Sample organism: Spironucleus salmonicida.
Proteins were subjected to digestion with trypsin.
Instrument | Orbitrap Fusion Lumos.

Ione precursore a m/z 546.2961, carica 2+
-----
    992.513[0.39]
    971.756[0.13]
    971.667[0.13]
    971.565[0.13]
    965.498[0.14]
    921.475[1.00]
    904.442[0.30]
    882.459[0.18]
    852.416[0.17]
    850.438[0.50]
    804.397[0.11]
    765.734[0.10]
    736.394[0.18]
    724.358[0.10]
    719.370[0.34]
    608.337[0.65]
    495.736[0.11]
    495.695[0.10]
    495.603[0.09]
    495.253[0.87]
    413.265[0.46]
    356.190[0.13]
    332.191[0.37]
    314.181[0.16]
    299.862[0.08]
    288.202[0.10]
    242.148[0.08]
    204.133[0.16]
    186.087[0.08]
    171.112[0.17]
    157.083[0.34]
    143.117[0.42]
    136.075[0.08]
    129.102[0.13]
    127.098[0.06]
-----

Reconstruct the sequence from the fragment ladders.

For precursor m/z 546.2961 and charge 2+: neutral mass 1090.578 Da.

y ions in order from the C-terminus, measured from water plus a proton (19.018):
y2 204.133: +185.115 = a mass that would fit G + K
y3 332.191: +128.058 = Q
y4 495.253: +163.062 = Y
y5 608.337: +113.084 = L/I
y6 736.394: +128.057 = Q
y7 850.438: +114.044 = N
y8 921.475: +71.037 = A
y9 992.513: +71.038 = A
Between the last y ion and the whole peptide (MH+): 99.07 = V

b series, read from the N-terminus, beginning at a proton (1.007):
b2 171.112: +170.105 = a mass that would fit A + V, or G + L/I
b3 242.148: +71.036 = A
b4 356.190: +114.042 = N

Result: VAANQLYQ{185.115}, incomplete where a mass is shown. L stands for leucine or isoleucine, which have the same mass.

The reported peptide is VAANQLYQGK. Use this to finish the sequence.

The gap of 185.115 is GK, calculated 185.116.
The whole peptide comes to 1090.577 Da, against 1090.578 measured.

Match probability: 0.99
What each peak is: [(204.133, "y2+"), (332.191, "y3+"), (495.253, "y4+"), (608.337, "y5+"), (736.394, "y6+"), (850.438, "y7+"), (921.475, "y8+"), (992.513, "y9+"), (171.112, "b2+"), (242.148, "b3+"), (356.190, "b4+"), (129.102, "y1-H2O+"), (314.181, "y3-H2O+"), (719.370, "y6-NH3+"), (904.442, "y8-NH3+"), (143.117, "a2+"), (186.087, "internal-AN"), (136.075, "Imm-Y")]